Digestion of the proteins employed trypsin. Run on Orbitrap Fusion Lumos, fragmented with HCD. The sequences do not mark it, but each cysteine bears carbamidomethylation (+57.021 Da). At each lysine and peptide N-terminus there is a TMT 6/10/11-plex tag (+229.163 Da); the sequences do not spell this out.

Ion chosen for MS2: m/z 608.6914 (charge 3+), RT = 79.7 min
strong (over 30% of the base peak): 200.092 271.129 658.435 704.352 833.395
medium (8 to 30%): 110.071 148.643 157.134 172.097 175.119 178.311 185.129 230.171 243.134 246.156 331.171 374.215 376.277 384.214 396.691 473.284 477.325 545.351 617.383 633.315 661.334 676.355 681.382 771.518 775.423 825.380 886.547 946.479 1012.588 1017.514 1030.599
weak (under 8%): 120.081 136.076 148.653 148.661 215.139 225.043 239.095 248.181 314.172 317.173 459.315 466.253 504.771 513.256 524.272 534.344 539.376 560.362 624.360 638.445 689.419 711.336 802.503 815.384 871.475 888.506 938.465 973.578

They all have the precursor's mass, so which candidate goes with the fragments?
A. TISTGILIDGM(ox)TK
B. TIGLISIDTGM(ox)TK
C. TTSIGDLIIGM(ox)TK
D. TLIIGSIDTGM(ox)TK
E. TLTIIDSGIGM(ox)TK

The answer is TLTIIDSGIGM(ox)TK, option E. In terms of matched b and y ions, the counts are 5 for A, 4 for B, 5 for C, 4 for D and 10 for E.

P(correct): 99%
Peak annotations:
- whole tag, 230.171
- y1, 376.277
- y2-H2O, 459.315
- y2, 477.325
- b3, 545.351
- y3-CH4SO, 560.362
- y4-CH4SO, 617.383
- y3, 624.360
- b4, 658.435
- y4, 681.382
- b5, 771.518
- b6, 886.547
- b7, 973.578
- b8-H2O, 1012.588
- b8, 1030.599